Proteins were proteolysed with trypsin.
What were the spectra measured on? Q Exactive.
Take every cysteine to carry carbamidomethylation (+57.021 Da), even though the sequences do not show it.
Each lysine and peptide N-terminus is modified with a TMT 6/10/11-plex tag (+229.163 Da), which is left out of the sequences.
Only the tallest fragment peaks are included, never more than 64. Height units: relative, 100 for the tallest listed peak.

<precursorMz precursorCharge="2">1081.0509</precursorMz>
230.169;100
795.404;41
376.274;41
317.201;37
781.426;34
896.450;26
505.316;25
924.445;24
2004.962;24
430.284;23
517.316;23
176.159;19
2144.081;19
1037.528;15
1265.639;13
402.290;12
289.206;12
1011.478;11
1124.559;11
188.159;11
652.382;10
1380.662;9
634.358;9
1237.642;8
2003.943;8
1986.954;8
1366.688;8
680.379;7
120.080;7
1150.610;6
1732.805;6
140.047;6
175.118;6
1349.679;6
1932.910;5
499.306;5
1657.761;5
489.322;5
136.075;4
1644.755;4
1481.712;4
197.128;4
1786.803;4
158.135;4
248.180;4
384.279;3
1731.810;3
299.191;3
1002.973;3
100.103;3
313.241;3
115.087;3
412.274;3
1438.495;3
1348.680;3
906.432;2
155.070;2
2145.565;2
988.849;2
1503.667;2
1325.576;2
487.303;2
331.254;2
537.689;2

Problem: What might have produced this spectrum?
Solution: SLSYDELLDDFEEK - 0.99

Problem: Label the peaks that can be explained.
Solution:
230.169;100 [intact tag]
795.404;41 [b5]
376.274;41 [y1]
317.201;37 [b1]
781.426;34 [y4]
896.450;26 [y5]
505.316;25 [y2]
924.445;24 [b6]
2004.962;24 [?]
430.284;23 [b2]
517.316;23 [b3]
176.159;19 [?]
2144.081;19 [?]
1037.528;15 [b7]
1265.639;13 [b9]
402.290;12 [a2]
289.206;12 [a1]
1011.478;11 [y6]
1124.559;11 [y7]
188.159;11 [?]
652.382;10 [a4]
1380.662;9 [b10]
634.358;9 [y3]
1237.642;8 [y8]
2003.943;8 [?]
1986.954;8 [?]
1366.688;8 [y9]
680.379;7 [b4]
120.080;7 [imm. F]
1150.610;6 [b8]
1732.805;6 [y12 iso1]
140.047;6 [?]
175.118;6 [?]
1349.679;6 [?]
1932.910;5 [?]
499.306;5 [b3-18]
1657.761;5 [?]
489.322;5 [a3]
136.075;4 [imm. Y]
1644.755;4 [?]
1481.712;4 [y10]
197.128;4 [?]
1786.803;4 [?]
158.135;4 [?]
248.180;4 [?]
384.279;3 [?]
1731.810;3 [y12]
299.191;3 [?]
1002.973;3 [?]
100.103;3 [?]
313.241;3 [?]
115.087;3 [?]
412.274;3 [b2-18]
1438.495;3 [?]
1348.680;3 [y9-18]
906.432;2 [b6-18]
155.070;2 [?]
2145.565;2 [?]
988.849;2 [?]
1503.667;2 [?]
1325.576;2 [?]
487.303;2 [y2-18]
331.254;2 [?]
537.689;2 [?]

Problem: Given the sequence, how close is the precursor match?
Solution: Calculated m/z: 1081.0513; error: -0.3 ppm.